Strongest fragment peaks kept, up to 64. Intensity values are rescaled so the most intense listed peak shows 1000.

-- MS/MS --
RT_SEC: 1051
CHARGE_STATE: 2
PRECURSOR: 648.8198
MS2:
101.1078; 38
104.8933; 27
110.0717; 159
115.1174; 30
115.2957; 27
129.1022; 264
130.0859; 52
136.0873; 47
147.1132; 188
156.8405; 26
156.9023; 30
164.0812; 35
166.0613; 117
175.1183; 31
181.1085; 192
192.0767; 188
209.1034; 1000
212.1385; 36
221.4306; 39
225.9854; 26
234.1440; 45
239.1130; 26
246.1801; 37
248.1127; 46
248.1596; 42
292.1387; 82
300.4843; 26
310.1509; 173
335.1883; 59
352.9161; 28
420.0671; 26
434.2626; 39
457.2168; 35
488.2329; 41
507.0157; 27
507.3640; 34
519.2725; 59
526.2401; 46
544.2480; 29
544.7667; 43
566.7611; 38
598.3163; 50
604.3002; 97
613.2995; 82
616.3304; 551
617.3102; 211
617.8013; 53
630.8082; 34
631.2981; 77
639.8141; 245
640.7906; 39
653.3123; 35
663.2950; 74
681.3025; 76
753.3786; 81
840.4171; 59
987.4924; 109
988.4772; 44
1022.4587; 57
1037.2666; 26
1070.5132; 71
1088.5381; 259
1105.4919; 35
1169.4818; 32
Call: AHTFSHPPSSTK
Reliability: almost certain
PTMs: none | Chemical formula: C57H85N17O18 | Precursor error: -0.6 ppm | Explained intensity: 73% | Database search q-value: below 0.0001 | From protein: TBC1 domain family member 4 (TBC1D4, O60343) | Protein positions: 640-651 | Species: Homo sapiens | Order taken from the database: P8-S9
Matched peaks: Imm-K (101.1078); Imm-H (110.0717); y_1-18 (129.1022); y_1-17 (130.0859); y_1 (147.1132); a_2 (181.1085); b_2 (209.1034); internal HT (239.1130); y_2 (248.1596); b_3-18 (292.1387); b_3 (310.1509); y_3 (335.1883); b_4 (457.2168); y_5 (519.2725); b_5-18 (526.2401); b_5 (544.2480); y_10^2+ (544.7667); b_11-18^2+ (566.7611); y_6-18 (598.3163); y_11-18^2+ (604.3002); y_11^2+ (613.2995); y_6 (616.3304); precursor-18^2+ (639.8141); a_6 (653.3123); b_6-18 (663.2950); b_6 (681.3025); y_7 (753.3786); y_8 (840.4171); y_9 (987.4924); y_10-18 (1070.5132); y_10 (1088.5381)

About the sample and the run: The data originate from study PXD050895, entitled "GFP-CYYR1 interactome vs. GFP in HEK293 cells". This sample is of Homo sapiens origin. Recorded for this sample: strain: HEK293; material: cell lysate; extract: GFP-Trap affinity pull-down. Cleaved with trypsin. Fragment spectra were generated by HCD and measured on Q Exactive HF-X.